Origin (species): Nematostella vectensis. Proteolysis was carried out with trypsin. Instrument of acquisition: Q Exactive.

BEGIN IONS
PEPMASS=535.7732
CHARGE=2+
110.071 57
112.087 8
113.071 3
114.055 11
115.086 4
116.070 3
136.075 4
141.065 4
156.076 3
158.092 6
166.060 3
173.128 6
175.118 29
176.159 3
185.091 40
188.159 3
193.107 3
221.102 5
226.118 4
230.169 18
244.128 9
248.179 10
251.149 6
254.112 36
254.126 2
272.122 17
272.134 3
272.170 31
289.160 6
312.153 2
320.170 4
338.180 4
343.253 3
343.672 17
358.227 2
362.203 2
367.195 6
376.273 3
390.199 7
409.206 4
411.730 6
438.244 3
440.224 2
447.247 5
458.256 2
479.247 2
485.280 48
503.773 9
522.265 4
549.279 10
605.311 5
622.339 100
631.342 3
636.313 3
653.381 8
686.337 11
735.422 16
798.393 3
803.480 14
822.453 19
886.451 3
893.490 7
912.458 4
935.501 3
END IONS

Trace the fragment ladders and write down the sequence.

The 2+ precursor ion, m/z 535.7732, has neutral mass 1069.532 Da.

y ladder (C-terminus first), start = water + proton (19.018):
y1 175.118: +156.100 = R
y2 289.160: +114.042 = N
y4 549.279: +260.119 = a gap, perhaps L/I + M(+15.99), or P + Y
y5 686.337: +137.058 = H
y7 886.451: +200.114 = a gap, perhaps L/I + S, or T + V
Remainder from the last y ion to MH+: 184.09 = a gap, perhaps P + S

b ladder (N-terminus first), start = proton (1.007):
b1 114.055: +113.048 = A with the terminal +42.01
b2 185.091: +71.036 = A
b3 272.122: +87.031 = S
b5 522.265: +250.143 = a gap, perhaps H + L/I

b 272.122 plus y 686.337 differs from the neutral mass plus two protons by 113.09 = L/I

Reading, N- to C-terminus: [Acetyl]-AASLH<gap 260.119>NR (unresolved stretches are given as masses). Mass does not tell L from I, so L stands for either.

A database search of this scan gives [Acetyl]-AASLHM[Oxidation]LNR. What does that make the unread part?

260.119 = M[Oxidation]L (calculated 260.119)
Whole peptide: calculated 1069.534 Da, measured 1069.532.

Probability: 99%
Fragment matches: y5-CH4SO = 622.34; imm H = 110.07; y4-CH4SO = 485.28; b2 = 185.09; b3-H2O = 254.11; y1 = 175.12; y7-CH4SO = 822.45; y5^2 = 343.67; b3 = 272.12; y6-CH4SO = 735.42; b1 = 114.06; y5 = 686.34; y4 = 549.28; a3 = 244.13; p-CH4SO^2 = 503.77; imm R-NH3 = 112.09; y8-CH4SO = 893.49; b4-H2O = 367.20; y2 = 289.16; y1-NH3 = 158.09; y8-CH4SO^2 = 447.25; int. SLH = 338.18; b5 = 522.27; int. SLH-H2O = 320.17; y7 = 886.45; y2-NH3 = 272.13; y8^2 = 479.25